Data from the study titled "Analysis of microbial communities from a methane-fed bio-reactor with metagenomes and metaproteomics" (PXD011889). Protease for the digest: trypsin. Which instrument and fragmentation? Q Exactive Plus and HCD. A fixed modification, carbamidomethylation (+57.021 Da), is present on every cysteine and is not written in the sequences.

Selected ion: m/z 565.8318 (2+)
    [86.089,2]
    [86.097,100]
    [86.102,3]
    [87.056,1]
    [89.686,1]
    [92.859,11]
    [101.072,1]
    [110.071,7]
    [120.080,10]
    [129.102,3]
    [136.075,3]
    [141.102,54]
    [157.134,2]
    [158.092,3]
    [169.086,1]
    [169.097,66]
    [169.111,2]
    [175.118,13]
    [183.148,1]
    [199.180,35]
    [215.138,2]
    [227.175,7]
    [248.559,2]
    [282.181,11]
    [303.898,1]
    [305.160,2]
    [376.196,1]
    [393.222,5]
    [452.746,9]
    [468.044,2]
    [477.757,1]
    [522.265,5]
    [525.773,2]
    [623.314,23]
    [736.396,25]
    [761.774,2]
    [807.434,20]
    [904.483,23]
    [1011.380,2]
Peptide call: LLPALTEAFR - near certain, 99%
Modified residues: none
Calculated monoisotopic mass: 1129.6495 Da
Mass error: -0.4 ppm
Backbone bonds with an ion: 7 of 9
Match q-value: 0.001
Order not fixed by the main ion series: A8-F9
Fragment ions: 175.118 (y1); 393.222 (y3); 522.265 (y4); 623.314 (y5); 736.396 (y6); 807.434 (y7); 904.483 (y8); 452.746 (y8++); 227.175 (b2); 158.092 (y1-NH3); 305.160 (y2-NH3); 376.196 (y3-NH3); 199.180 (a2); 141.102 (int(PA-CO)); 169.097 (int(PA)); 215.138 (int(LT)); 282.181 (int(LPA)); 86.097 (immonium L/I); 120.080 (immonium F)